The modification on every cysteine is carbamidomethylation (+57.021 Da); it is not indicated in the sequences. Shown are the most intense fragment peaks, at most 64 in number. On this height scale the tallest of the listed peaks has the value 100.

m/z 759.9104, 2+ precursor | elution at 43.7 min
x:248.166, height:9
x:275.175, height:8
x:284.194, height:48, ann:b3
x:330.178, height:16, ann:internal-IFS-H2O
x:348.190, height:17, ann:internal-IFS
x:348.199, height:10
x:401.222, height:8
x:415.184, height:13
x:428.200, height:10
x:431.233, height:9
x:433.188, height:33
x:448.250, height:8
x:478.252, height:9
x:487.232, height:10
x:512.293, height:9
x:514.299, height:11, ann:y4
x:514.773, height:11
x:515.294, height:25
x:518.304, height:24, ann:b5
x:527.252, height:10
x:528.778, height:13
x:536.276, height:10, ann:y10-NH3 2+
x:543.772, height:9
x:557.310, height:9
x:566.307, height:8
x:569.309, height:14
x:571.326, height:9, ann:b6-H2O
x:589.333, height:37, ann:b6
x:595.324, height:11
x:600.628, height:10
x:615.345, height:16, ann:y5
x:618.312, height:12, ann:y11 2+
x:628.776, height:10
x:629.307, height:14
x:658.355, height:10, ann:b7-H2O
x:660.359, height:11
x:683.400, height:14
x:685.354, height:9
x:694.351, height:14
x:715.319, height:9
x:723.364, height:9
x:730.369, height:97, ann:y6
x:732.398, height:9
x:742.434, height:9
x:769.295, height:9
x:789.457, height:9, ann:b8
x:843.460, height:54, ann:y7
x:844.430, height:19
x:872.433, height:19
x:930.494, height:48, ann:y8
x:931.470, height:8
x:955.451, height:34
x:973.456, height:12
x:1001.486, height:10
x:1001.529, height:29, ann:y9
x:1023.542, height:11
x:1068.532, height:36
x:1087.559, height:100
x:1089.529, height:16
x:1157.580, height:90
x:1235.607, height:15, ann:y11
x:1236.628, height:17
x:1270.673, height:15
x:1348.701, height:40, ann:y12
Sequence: VAIFSASIDTPIER (50%); or VALFSASIDTPIER (50%)

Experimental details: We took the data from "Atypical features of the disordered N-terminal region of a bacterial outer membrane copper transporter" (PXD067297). Species: Caulobacter vibrioides NA1000. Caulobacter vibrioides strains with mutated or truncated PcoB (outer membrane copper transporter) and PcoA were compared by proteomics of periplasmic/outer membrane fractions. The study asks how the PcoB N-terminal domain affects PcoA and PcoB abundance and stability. Sample details: strain: NA1000; medium: PYE. Peptides were generated by digestion with trypsin. Measured on timsTOF Pro.